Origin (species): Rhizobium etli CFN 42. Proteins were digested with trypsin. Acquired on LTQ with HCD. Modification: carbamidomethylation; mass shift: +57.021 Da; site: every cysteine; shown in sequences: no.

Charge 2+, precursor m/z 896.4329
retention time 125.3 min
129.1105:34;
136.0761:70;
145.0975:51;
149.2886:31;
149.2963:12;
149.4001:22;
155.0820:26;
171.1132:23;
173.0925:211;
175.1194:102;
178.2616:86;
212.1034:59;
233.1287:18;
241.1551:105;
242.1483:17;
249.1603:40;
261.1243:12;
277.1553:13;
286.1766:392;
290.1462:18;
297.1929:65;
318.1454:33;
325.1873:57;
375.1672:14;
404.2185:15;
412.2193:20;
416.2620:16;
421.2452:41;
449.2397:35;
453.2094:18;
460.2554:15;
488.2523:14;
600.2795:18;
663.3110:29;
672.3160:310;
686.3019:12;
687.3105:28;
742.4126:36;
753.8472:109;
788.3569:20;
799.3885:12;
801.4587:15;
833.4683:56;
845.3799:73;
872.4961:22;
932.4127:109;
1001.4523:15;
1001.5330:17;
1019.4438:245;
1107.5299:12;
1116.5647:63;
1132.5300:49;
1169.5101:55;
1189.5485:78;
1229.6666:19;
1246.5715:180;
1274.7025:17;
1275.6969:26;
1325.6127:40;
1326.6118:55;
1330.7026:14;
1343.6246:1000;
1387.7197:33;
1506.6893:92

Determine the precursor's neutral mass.
1790.851 Da = 2 × (m/z − 1.00728).

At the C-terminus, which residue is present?
R, arginine.

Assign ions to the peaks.
1343.6246: y13, 286.1766: b3, 672.3160: y13^2, 1019.4438: y9, 173.0925: b2, 1246.5715: y12, 932.4127: y8, 753.8472: y14^2, 175.1194: y1, 1506.6893: y14, 1189.5485: y11, 845.3799: y7, 136.0761: imm Y, 212.1034: int(PGG), 325.1873: int(PGGL), 1326.6118: y13-18+i, 145.0975: a2, 1132.5300: y10, 421.2452: a4, 249.1603: int(IY-28), 1325.6127: y13-18, 449.2397: b4, 318.1454: int(YPG), 663.3110: y13-18^2, 687.3105: y5, 155.0820: b2-18, 171.1132: int(GL), 788.3569: y6, 412.2193: int(PGGLS), 453.2094: y3, 600.2795: y4, 290.1462: y2, 233.1287: int(YP-28), 375.1672: int(YPGG), 277.1553: int(IY), 261.1243: int(YP)

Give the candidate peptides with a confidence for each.
TAIYPGGLSSGTSFYDR (confidence 99%)

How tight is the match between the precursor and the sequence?
By calculation the m/z is 896.4310, which means an error of +2.1 ppm.

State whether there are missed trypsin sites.
Zero.

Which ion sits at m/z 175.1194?
It is y1 at m/z 175.1194: the last residue (R), charge 1+.